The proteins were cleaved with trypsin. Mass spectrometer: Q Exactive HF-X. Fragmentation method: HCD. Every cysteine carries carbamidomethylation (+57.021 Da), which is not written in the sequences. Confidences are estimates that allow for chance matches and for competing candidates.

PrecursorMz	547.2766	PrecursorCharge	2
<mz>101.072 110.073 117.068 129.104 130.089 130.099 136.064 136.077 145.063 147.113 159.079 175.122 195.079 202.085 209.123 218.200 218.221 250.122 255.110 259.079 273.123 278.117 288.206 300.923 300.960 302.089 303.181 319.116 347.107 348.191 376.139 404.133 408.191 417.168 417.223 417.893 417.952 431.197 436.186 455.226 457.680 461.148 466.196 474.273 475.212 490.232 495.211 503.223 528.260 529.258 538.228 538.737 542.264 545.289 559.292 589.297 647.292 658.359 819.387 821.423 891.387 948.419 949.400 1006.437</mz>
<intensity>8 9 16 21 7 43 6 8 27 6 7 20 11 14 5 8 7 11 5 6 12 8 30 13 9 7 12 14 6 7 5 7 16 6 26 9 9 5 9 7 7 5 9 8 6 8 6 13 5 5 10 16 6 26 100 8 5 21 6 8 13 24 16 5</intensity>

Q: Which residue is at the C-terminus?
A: K = lysine.

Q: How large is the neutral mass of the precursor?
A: (m/z − 1.00728) × 2 = 1092.539 Da.

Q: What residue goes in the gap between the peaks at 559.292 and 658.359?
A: Gap 99.067: valine (V), residue mass 99.068.

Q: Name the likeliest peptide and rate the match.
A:
- ASNYVPNNSK 0.99

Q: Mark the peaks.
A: y5 559.292 | y1-H2O 129.104 | y6 658.359 | a4 408.191 | b3 273.123 | b4 436.186 | imm Y 136.077 | y7 821.423 | b2 159.079 | y1-NH3 130.089 | y3 348.191 | y5-NH3 542.264 | y1 147.113 | b3-H2O 255.110

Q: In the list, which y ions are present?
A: y1, y3, y5, y6 and y7.